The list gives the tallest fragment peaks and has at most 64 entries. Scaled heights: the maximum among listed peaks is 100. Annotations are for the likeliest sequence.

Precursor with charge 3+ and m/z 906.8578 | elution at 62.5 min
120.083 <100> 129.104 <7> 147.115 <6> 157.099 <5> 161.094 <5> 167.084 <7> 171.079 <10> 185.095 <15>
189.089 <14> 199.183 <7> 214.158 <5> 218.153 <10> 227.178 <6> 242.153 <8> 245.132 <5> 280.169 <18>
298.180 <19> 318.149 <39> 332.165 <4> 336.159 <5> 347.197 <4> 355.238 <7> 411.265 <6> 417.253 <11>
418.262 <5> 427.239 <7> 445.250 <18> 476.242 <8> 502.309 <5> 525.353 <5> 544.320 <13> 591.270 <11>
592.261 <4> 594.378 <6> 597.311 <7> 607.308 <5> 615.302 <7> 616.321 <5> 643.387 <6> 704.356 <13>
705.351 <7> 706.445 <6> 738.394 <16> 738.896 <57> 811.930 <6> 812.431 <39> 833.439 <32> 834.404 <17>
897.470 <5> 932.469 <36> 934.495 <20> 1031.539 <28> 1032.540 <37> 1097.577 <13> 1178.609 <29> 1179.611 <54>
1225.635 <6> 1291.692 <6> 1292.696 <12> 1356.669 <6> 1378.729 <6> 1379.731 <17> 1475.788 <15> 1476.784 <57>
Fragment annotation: 120.083 (immonium F) | 318.149 (int PYG) | 1097.577 (y9) | 242.153 (int LAG) | 355.238 (b4) | 199.183 (a2) | 1225.635 (y10) | 227.178 (b2)
Leading candidate: ILAGLFPLKPTAASLQYTPYGDILR (90%)
Modifications: none; Formula: C129H204N30O34; Monoisotopic mass: 2717.5156 Da; Intensity explained: 19%; Bonds covered: 4 of 24; Taxon: Leuconostoc gasicomitatum; Measured neutral mass: 2717.552 Da; Order not fixed by the main ion series: A3-G4, L5-L15, Y17-R25

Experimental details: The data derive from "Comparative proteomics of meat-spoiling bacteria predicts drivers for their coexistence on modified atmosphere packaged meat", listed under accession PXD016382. Enzyme: trypsin. Spectra were recorded on Q Exactive HF-X using HCD fragmentation.